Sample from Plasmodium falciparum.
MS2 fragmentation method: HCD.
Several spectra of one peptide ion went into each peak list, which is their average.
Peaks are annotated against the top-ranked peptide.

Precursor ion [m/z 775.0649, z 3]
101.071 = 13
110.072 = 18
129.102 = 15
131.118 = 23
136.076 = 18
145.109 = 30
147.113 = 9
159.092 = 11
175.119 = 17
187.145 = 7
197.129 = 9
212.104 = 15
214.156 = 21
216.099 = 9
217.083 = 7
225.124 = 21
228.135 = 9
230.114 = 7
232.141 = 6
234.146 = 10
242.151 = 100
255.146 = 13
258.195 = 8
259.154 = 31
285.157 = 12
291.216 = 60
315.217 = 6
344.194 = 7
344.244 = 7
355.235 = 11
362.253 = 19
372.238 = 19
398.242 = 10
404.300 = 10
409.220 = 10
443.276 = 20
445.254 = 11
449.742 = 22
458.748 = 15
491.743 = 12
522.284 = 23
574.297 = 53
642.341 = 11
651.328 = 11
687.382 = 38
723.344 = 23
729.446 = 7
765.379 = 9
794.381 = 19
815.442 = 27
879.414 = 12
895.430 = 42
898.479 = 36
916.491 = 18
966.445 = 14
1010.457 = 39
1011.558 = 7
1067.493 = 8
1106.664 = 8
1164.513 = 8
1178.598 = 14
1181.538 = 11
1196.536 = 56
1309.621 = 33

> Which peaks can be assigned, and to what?
291.216 y1, 362.253 y2, 522.284 y3, 651.328 y4, 879.414 y6, 966.445 y7, 1067.493 y8, 1181.538 y9, 232.141 b1, 445.254 b3, 574.297 b4, 687.382 b5, 815.442 b6, 916.491 b7, 344.244 y2-H2O, 1164.513 y9-NH3, 898.479 b7-H2O, 1011.558 b8-H2O, 101.071 immonium Q, 145.109 tag ion

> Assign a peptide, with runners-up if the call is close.
  (+144.10)-SVNELQTILNTSNNEC(+57.02)AK(+144.10): firm, 99%

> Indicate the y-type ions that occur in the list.
y1, y2, y3, y4, y6, y7, y8 and y9.

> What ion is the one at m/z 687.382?
The identity of the m/z 687.382 peak is b5: the first 5 residues (SVNEL), charge 1+.

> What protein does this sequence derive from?
Reticulocyte-binding protein homolog 2a (RH2a, Q8IDX6), residues 715 to 732; number of other genes with the same peptide: 1.